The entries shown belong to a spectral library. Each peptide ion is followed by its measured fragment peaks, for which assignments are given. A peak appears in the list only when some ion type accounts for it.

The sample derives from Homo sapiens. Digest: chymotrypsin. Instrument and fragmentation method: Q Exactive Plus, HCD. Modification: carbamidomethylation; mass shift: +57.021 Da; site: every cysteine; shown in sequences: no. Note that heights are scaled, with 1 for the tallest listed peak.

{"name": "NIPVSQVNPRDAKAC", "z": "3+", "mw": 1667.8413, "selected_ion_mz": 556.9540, "mz_array": [1245.601,1030.508,931.442,817.398,721.364,712.848,672.838,623.303,511.288,481.244,449.217,412.220,315.166,284.160,250.085,228.134,200.139,179.048,101.071], "intensity_array": [0.15,0.08,0.12,0.12,0.57,0.05,0.20,0.60,0.04,0.31,0.07,0.07,0.04,0.06,0.10,0.18,1.00,0.13,0.06], "ion": ["y11","y9","y8","y7","y13 2+","y13-NH3 2+","y12 2+","y11 2+","b5","y13 3+","y4","int. PVSQ","int. VSQ","int. PVS","y2","b2","a2","y1","Q immonium"]}
How sure: very high